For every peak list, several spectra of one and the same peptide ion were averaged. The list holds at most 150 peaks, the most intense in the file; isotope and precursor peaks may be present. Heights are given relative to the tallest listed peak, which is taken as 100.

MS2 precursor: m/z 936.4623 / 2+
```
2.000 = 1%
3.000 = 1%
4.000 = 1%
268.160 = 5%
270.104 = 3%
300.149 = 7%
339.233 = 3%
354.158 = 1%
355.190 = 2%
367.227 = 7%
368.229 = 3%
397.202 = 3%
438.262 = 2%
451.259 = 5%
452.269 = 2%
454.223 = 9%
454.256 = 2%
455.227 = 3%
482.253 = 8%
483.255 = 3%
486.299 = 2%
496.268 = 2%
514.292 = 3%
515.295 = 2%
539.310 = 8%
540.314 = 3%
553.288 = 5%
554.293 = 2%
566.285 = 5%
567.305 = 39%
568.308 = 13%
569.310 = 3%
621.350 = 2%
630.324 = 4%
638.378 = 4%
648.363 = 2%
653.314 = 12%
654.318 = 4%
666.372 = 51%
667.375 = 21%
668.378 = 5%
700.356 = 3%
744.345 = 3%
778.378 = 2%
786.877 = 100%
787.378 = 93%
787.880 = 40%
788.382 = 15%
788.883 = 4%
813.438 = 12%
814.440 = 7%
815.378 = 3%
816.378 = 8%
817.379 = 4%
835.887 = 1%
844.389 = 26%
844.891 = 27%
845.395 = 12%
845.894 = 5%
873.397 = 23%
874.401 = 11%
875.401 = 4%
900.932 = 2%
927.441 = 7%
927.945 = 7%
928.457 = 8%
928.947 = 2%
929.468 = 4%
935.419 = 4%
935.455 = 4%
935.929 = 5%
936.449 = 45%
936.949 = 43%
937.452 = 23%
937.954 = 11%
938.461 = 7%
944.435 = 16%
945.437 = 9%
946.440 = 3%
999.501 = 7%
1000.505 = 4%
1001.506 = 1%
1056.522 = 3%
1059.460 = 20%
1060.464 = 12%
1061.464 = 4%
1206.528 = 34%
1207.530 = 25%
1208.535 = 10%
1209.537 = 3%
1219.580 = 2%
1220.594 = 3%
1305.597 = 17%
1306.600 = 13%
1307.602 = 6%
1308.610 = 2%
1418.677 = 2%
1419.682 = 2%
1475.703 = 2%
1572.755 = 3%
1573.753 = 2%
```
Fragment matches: int(PGL) = 268.16 | int(DPG) = 270.10 | b3 = 300.15 | int(PGLV) = 367.23 | int(PGLV) M+1 = 368.23 | b4 = 397.20 | y3 = 451.26 | y3 M+1 = 452.27 | b5 = 454.22 | b5 M+1 = 455.23 | int(PGLVF) = 514.29 | int(PGLVF) M+1 = 515.30 | a6 = 539.31 | a6 M+1 = 540.31 | y4 = 566.29 | b6 = 567.31 | b6 M+1 = 568.31 | b6 M+2 = 569.31 | a7 = 638.38 | b7-H2O = 648.36 | y5 = 653.31 | y5 M+1 = 654.32 | b7 = 666.37 | b7 M+1 = 667.38 | b7 M+2 = 668.38 | y14++ = 786.88 | y14++ M+1 = 787.38 | y14++ M+2 = 787.88 | y14++ M+3 = 788.38 | b8 = 813.44 | b8 M+1 = 814.44 | y6 = 816.38 | y6 M+1 = 817.38 | y15++ = 844.39 | y15++ M+1 = 844.89 | y15++ M+2 = 845.40 | y15++ M+3 = 845.89 | y7 = 873.40 | y7 M+1 = 874.40 | y7 M+2 = 875.40 | y16++ = 900.93 | parent-H2O++ = 927.44 | parent-H2O++ M+1 = 927.95 | parent-H2O++ M+2 = 928.46 | parent-H2O++ M+3 = 928.95 | parent++ = 936.45 | parent++ M+1 = 936.95 | parent++ M+2 = 937.45 | parent++ M+3 = 937.95 | y8 = 944.44 | y8 M+1 = 945.44 | y8 M+2 = 946.44 | b10 = 999.50 | b10 M+1 = 1000.51 | b10 M+2 = 1001.51 | b11 = 1056.52 | y9 = 1059.46 | y9 M+1 = 1060.46 | y9 M+2 = 1061.46 | y10 = 1206.53 | y10 M+1 = 1207.53 | y10 M+2 = 1208.54 | y10 M+3 = 1209.54 | b12 = 1219.58 | b12 M+1 = 1220.59 | y11 = 1305.60 | y11 M+1 = 1306.60 | y11 M+2 = 1307.60 | y11 M+3 = 1308.61 | y12 = 1418.68 | y12 M+1 = 1419.68 | y13 = 1475.70 | y14 = 1572.76 | y14 M+1 = 1573.75
Plausible peptides:
#1 ALDPGLVFDAGYSDYLR (confidence 0.99)
Mods: none; Intensity explained: 92%; Backbone bonds with an ion: 14 of 16

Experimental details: The sample is from Zea mays. These are CID spectra.